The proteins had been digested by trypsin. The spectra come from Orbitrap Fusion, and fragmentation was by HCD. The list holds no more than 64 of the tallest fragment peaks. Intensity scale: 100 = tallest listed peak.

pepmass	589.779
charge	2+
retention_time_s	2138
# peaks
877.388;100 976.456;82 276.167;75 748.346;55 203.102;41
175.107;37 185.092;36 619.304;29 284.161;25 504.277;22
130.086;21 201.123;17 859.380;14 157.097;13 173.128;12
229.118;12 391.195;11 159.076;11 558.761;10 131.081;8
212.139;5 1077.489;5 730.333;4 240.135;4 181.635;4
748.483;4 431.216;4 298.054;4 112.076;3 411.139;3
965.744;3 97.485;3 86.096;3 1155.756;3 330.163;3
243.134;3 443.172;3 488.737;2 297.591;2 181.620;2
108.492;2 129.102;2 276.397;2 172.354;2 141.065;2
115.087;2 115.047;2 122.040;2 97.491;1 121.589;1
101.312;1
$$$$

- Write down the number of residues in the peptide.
  Number of residues: 10.

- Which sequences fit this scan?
  * TTVEEDLDTR (almost certain)

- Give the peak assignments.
  86.096: imm L/I; 173.128: TV-CO internal; 175.107: a2; 185.092: b2-H2O; 201.123: TV internal; 203.102: b2; 229.118: VE internal; 276.167: y2; 284.161: b3-H2O; 330.163: TVE internal; 391.195: y3; 431.216: b4; 488.737: y8^2; 504.277: y4; 619.304: y5; 730.333: y6-H2O; 748.346: y6; 859.380: y7-H2O; 877.388: y7; 976.456: y8

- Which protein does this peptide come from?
  Furry (F13G24.260, Q9SD78), residues 116 to 125 (not unique: other genes encoding it, 2).

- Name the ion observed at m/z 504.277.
  m/z 504.277 is assigned as y4, that is, the last 4 residues (LDTR), charge 1+.

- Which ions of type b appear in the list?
  b2 and b4.

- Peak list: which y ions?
  y2, y3, y4, y5, y6, y7 and y8.